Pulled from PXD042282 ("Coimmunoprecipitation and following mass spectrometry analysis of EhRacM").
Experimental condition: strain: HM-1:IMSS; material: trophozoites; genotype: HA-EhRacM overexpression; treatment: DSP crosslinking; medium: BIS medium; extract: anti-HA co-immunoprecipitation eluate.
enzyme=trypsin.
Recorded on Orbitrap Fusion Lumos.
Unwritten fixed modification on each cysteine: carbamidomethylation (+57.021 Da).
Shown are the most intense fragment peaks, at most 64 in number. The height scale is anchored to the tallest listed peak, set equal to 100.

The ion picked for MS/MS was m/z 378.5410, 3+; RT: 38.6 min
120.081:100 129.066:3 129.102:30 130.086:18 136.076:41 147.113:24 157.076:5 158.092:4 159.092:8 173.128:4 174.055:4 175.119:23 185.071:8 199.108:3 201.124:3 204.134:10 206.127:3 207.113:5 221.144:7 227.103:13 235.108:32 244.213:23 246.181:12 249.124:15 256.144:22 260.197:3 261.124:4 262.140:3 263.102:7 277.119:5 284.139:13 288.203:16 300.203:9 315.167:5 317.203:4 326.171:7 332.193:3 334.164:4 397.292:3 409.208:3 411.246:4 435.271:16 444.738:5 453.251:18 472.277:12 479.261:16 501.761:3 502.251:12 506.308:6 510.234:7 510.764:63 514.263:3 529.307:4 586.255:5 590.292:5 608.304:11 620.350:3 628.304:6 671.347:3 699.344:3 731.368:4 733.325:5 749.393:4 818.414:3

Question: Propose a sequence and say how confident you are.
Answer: IDRENAFIR
Certainty: 99%

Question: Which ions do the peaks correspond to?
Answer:
* 120.081 = imm. F
* 158.092 = y1-17
* 175.119 = y1
* 201.124 = a2
* 249.124 = b4-17(2+)
* 288.203 = y2
* 435.271 = y3
* 444.738 = y7-17(2+)
* 453.251 = y7(2+)
* 501.761 = y8-18(2+)
* 502.251 = y8-17(2+)
* 506.308 = y4
* 510.764 = y8(2+)
* 514.263 = b4
* 620.350 = y5
* 628.304 = b5
* 671.347 = a6
* 699.344 = b6
* 749.393 = y6

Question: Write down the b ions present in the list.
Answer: b4, b5 and b6.

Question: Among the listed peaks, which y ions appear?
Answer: y1, y2, y3, y4, y5, y6, y7 and y8.